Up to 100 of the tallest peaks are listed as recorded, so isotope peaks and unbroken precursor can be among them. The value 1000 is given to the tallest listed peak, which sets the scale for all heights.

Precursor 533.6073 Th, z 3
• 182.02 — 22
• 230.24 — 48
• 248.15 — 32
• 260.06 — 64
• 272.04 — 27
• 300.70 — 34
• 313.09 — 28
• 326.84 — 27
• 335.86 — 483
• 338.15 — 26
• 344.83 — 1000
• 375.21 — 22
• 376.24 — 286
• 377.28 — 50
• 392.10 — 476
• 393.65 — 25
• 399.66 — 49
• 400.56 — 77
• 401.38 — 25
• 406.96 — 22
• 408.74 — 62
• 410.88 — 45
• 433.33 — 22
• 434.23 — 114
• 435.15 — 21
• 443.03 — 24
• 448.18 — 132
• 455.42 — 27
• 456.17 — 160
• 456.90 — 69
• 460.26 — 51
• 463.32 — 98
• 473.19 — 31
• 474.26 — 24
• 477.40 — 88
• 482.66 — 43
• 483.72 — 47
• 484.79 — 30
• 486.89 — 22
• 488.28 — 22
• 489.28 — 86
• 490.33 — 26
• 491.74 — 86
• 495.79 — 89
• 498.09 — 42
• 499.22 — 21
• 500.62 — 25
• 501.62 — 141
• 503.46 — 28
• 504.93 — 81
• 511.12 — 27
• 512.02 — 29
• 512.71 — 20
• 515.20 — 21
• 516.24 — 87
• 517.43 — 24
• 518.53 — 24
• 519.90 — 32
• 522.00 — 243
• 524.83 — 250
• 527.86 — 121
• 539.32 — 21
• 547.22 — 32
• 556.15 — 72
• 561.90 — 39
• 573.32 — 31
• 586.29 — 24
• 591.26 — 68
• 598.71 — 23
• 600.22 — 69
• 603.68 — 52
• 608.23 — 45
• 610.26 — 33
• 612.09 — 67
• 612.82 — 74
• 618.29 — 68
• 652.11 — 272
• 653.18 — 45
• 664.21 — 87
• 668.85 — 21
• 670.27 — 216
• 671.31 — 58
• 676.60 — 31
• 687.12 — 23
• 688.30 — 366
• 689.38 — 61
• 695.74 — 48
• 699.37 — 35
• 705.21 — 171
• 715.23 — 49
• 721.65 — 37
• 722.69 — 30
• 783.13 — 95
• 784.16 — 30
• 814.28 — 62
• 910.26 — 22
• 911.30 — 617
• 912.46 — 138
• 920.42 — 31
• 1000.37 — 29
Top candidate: (+229.16)-DC(+57.02)FMQPGGTK(+229.16)
Certainty: near certain, 99%
Calculated mass: 1597.7998 Da | Mass error: +0.2 ppm | Protein match: Zinc finger CCHC domain-containing protein 17 (ZCCHC17, Q9NP64) | Residues: 145-154 | Organism: Homo sapiens | Stretches of unproven order: D1-F3
Peak assignments: 335.86 (y5-H2O++); 344.83 (y5++); 376.24 (y1); 377.28 (y1 iso1); 392.10 (b4++); 456.17 (b5++); 477.40 (y2); 495.79 (b6-H2O++); 504.93 (b6++ or b2); 516.24 (y3-H2O); 517.43 (y3-H2O iso1); 527.86 (prec-H2O+++); 591.26 (y4); 652.11 (b3); 653.18 (b3 iso1); 670.27 (y5-H2O); 671.31 (y5-H2O iso1); 688.30 (y5); 689.38 (y5 iso1); 783.13 (b4); 784.16 (b4 iso1); 911.30 (b5); 912.46 (b5 iso1)

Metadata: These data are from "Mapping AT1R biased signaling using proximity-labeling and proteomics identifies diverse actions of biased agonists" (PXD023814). Biological source: Homo sapiens. Sample conditions: material: cells (streptavidin-enriched proximity-labeled proteins); genotype: doxycycline-inducible AT1R-APEX overexpression; extract: biotin-streptavidin enrichment; method: TMT multiplexed labeling, Orbitrap. The protein sample was treated with trypsin for digestion. Fragmentation by CID. MS2 resolution: low (0.5 m/z tolerance).